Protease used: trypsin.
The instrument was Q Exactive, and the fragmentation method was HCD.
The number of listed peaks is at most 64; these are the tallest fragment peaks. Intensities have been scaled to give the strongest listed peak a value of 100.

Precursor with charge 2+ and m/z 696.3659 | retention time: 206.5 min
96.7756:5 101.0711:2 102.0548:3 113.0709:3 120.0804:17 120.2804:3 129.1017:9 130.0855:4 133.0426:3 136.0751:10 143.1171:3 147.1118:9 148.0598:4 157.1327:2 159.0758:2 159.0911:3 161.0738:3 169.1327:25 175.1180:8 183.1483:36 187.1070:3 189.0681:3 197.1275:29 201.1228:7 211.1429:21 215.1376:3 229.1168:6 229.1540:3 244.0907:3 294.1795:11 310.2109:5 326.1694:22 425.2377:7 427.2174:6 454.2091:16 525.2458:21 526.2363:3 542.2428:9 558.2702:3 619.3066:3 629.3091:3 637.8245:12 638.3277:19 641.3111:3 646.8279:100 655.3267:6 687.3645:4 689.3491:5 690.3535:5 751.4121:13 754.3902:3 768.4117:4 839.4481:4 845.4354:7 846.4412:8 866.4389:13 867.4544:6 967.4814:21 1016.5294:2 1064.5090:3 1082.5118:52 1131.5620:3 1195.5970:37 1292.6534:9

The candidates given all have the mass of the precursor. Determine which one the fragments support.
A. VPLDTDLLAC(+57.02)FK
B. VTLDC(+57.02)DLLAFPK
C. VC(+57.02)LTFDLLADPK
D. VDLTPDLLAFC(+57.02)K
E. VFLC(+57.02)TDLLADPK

Result: A, VPLDTDLLAC(+57.02)FK. Matches (b and y ions) = 17 for A, 4 for B, 3 for C, 10 for D and 3 for E.

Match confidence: 99%
Ions assigned: {"y1": 147.1118, "y2": 294.1795, "y3": 454.2091, "y4": 525.2458, "y5": 638.3277, "y6": 751.4121, "y7": 866.4389, "y8": 967.4814, "y9": 1082.5118, "y10": 1195.5970, "y11": 1292.6534, "y11²⁺": 646.8279, "b2": 197.1275, "b3": 310.2109, "b4": 425.2377, "b6": 641.3111, "b7": 754.3902, "y1-H2O": 129.1017, "y1-NH3": 130.0855, "y9-H2O": 1064.5090, "y11-H2O²⁺": 637.8245, "a2": 169.1327, "internal PL-CO": 183.1483, "internal LD-CO": 201.1228, "internal PL": 211.1429, "internal LD": 229.1168, "internal PLD": 326.1694, "internal PLDT": 427.2174, "internal PLDTD": 542.2428, "internal PLDTDL": 655.3267, "F immonium": 120.0804, "C(cam) immonium": 133.0426}